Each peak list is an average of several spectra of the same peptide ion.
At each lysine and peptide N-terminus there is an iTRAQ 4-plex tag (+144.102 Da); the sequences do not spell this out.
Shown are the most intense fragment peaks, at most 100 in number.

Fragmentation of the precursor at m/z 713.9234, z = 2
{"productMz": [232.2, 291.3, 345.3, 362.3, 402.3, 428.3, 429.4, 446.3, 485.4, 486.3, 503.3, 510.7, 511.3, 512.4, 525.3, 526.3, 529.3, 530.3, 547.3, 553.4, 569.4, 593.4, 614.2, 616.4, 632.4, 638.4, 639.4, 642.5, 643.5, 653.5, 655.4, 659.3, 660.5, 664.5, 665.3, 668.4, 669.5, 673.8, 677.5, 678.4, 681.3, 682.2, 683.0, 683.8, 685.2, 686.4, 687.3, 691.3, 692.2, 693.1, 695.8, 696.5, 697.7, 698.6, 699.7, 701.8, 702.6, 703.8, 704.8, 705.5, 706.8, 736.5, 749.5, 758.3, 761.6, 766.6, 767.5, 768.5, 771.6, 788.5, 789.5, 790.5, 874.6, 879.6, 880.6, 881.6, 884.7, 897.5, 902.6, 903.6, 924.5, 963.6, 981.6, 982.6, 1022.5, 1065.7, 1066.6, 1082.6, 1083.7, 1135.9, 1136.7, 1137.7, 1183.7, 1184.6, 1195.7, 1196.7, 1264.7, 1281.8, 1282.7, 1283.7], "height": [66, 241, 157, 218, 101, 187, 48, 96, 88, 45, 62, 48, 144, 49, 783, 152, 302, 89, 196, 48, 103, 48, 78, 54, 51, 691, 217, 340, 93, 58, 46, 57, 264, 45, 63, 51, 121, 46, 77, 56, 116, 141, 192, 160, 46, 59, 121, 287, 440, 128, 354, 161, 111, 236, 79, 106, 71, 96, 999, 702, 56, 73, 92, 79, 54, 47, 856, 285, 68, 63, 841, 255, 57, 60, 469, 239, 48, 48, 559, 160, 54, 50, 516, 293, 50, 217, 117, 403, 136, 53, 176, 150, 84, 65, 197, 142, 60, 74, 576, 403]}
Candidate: SLTTLEIYAK 0.99
PTMs: only the fixed ones
Molecular formula: C60[13C]6H111N13[15N]2O19
Calculated mass: 1425.8323 Da
Protein: Alpha-glucan water dikinase 1, chloroplastic (GWD1, Q9SAC6)
Protein positions: 337-346
Taxon: Arabidopsis thaliana
Order not fixed by the main ion series: none
Fragment matches:
232.2 → b1
291.3 → y1
345.3 → b2
362.3 → y2
428.3 → b3-H2O
429.4 → b3-H2O isotope
446.3 → b3
525.3 → y3
526.3 → y3 isotope
529.3 → b4-H2O
530.3 → b4-H2O isotope
547.3 → b4
638.4 → y4
639.4 → y4 isotope
642.5 → b5-H2O
643.5 → b5-H2O isotope
660.5 → b5
704.8 → precursor-H2O^2
767.5 → y5
768.5 → y5 isotope
771.6 → b6-H2O
789.5 → b6
790.5 → b6 isotope
874.6 → a7
880.6 → y6
881.6 → y6 isotope
884.7 → b7-H2O
902.6 → b7
903.6 → b7 isotope
963.6 → y7-H2O
981.6 → y7
982.6 → y7 isotope
1065.7 → b8
1066.6 → b8 isotope
1082.6 → y8
1083.7 → y8 isotope
1136.7 → b9
1137.7 → b9 isotope
1195.7 → y9
1196.7 → y9 isotope

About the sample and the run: The sample comes from Arabidopsis thaliana. Ion dissociation was performed by CID. The fragment scans are low resolution (about ±0.5 m/z).